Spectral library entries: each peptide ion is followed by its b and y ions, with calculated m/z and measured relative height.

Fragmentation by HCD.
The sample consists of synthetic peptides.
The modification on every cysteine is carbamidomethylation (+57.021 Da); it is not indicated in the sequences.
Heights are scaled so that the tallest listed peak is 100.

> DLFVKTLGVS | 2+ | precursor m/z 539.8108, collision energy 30
* 106.050|75.00 "y1"
* 205.118|16.00 "y2"
* 229.118|100.00 "b2"
* 262.140|5.00 "y3"
* 376.187|58.01 "b3"
* 425.755|8.00 "y8²⁺"
* 475.255|17.00 "b4"
* 487.289|2.00 "b9²⁺"
* 604.366|66.02 "y6"
* 703.435|68.99 "y7"
* 817.482|5.00 "b7"
* 850.503|81.98 "y8"
* 874.503|60.99 "b8"
* 973.572|7.00 "b9"

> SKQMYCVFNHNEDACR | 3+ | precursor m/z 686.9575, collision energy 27
* 175.119|8.00 "y1"
* 216.134|75.98 "b2"
* 344.193|46.00 "b3"
* 406.187|32.01 "y3"
* 451.183|14.00 "y7²⁺"
* 475.233|11.00 "b4"
* 508.204|18.99 "y8²⁺"
* 521.214|15.00 "y4"
* 581.738|23.00 "y9²⁺"
* 631.273|7.00 "y10²⁺"
* 638.297|8.00 "b5"
* 650.256|20.00 "y5"
* 711.288|40.99 "y11²⁺"
* 764.299|39.99 "y6"
* 792.820|71.00 "y12²⁺"
* 858.340|85.99 "y13²⁺"
* 897.396|12.00 "b7"
* 901.358|18.01 "y7"
* 922.369|100.00 "y14²⁺"
* 1015.401|18.01 "y8"
* 1158.507|10.00 "b9"
* 1162.469|16.00 "y9"
* 1261.538|10.00 "y10"

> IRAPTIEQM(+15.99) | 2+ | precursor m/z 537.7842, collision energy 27
* 166.053|72.02 "y1"
* 270.192|12.00 "b2"
* 294.112|27.00 "y2"
* 341.230|9.00 "b3"
* 391.232|9.00 "b7²⁺"
* 423.154|7.00 "y3"
* 438.282|1.00 "b4"
* 455.261|3.00 "b8²⁺"
* 536.238|4.00 "y4"
* 539.330|21.00 "b5"
* 652.414|81.98 "b6"
* 734.339|5.00 "y6"
* 781.457|100.00 "b7"
* 805.376|8.00 "y7"
* 909.515|66.02 "b8"
* 961.477|2.00 "y8"

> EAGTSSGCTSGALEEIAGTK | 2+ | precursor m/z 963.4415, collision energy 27
* 147.113|8.00 "y1"
* 201.087|7.00 "b2"
* 248.160|8.00 "y2"
* 258.108|8.00 "b3"
* 305.182|48.00 "y3"
* 359.156|16.00 "b4"
* 376.219|75.00 "y4"
* 446.188|7.00 "b5"
* 489.303|33.01 "y5"
* 533.220|5.00 "b6"
* 590.242|3.00 "b7"
* 618.346|35.01 "y6"
* 668.824|5.00 "y13²⁺"
* 697.335|2.00 "y14²⁺"
* 740.851|8.00 "y15²⁺"
* 747.388|41.99 "y7"
* 750.272|9.00 "b8"
* 784.367|21.00 "y16²⁺"
* 834.891|11.00 "y17²⁺"
* 851.320|3.00 "b9"
* 860.472|52.98 "y8"
* 863.402|34.01 "y18²⁺"
* 898.920|9.00 "y19²⁺"
* 931.509|26.00 "y9"
* 988.531|85.99 "y10"
* 1066.411|6.00 "b12"
* 1075.563|91.99 "y11"
* 1176.611|98.00 "y12"
* 1308.537|5.00 "b14"
* 1336.641|49.00 "y13"
* 1393.663|100.00 "y14"
* 1437.580|3.00 "b15"
* 1480.695|81.01 "y15"
* 1550.664|7.00 "b16"
* 1567.727|56.01 "y16"
* 1621.701|2.00 "b17"
* 1725.796|2.00 "y18"

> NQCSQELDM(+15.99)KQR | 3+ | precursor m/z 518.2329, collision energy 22
* 243.109|20.51 "b2"
* 289.658|5.13 "y4²⁺"
* 347.171|2.56 "y5²⁺"
* 403.139|2.56 "b3"
* 403.713|5.13 "y6²⁺"
* 468.234|5.13 "y7²⁺"
* 532.264|5.13 "y8²⁺"
* 575.780|30.76 "y9²⁺"
* 655.795|100.00 "y10²⁺"
* 719.824|5.13 "y11²⁺"

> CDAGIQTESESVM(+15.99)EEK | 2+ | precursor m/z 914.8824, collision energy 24
* 147.113|13.00 "y1"
* 276.065|18.99 "b2"
* 347.102|36.01 "b3"
* 404.123|47.00 "b4"
* 517.208|50.00 "b5"
* 552.233|29.00 "y4"
* 645.266|24.00 "b6"
* 738.334|13.00 "y6"
* 867.376|12.00 "y7"
* 875.356|18.01 "b8"
* 954.408|38.99 "y8"
* 1083.451|25.00 "y9"
* 1184.499|58.01 "y10"
* 1312.557|100.00 "y11"
* 1482.663|14.00 "y13"

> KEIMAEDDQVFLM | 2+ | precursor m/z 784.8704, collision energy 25
* 150.058|18.99 "y1"
* 258.145|3.00 "b2"
* 263.142|93.02 "y2"
* 371.229|9.00 "b3"
* 410.211|23.00 "y3"
* 466.705|2.00 "b8²⁺"
* 502.269|14.00 "b4"
* 509.279|3.00 "y4"
* 530.734|24.00 "b9²⁺"
* 573.307|15.00 "b5"
* 580.269|60.01 "b10²⁺"
* 653.803|45.00 "b11²⁺"
* 702.349|13.00 "b6"
* 710.345|18.99 "b12²⁺"
* 752.365|2.00 "y6"
* 817.376|4.00 "b7"
* 932.403|5.00 "b8"
* 1060.462|41.99 "b9"
* 1067.471|2.00 "y9"
* 1159.530|100.00 "b10"
* 1306.598|68.99 "b11"
* 1419.682|5.00 "b12"

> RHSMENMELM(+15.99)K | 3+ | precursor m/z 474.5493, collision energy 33
* 147.113|35.72 "y1"
* 147.587|23.80 "b2²⁺"
* 191.103|47.61 "b3²⁺"
* 256.624|16.66 "b4²⁺"
* 294.148|23.80 "y2"
* 294.167|28.56 "b2"
* 321.145|42.85 "b5²⁺"
* 378.166|54.79 "b6²⁺"
* 381.199|100.00 "b3"
* 407.232|40.48 "y3"
* 443.687|9.52 "b7²⁺"
* 508.208|9.52 "b8²⁺"
* 512.240|54.79 "b4"
* 536.275|42.85 "y4"
* 564.750|2.38 "b9²⁺"
* 641.282|47.61 "b5"
* 667.315|21.42 "y5"
* 755.325|61.91 "b6"
* 781.358|23.80 "y6"
* 886.366|4.76 "b7"
* 910.401|7.14 "y7"
* 1015.408|11.90 "b8"
* 1128.473|2.38 "y9"

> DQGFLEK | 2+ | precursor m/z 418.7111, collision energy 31
* 147.113|36.01 "y1"
* 244.093|26.00 "b2"
* 276.155|40.99 "y2"
* 301.114|7.00 "b3"
* 389.239|33.01 "y3"
* 536.308|13.00 "y4"
* 593.329|100.00 "y5"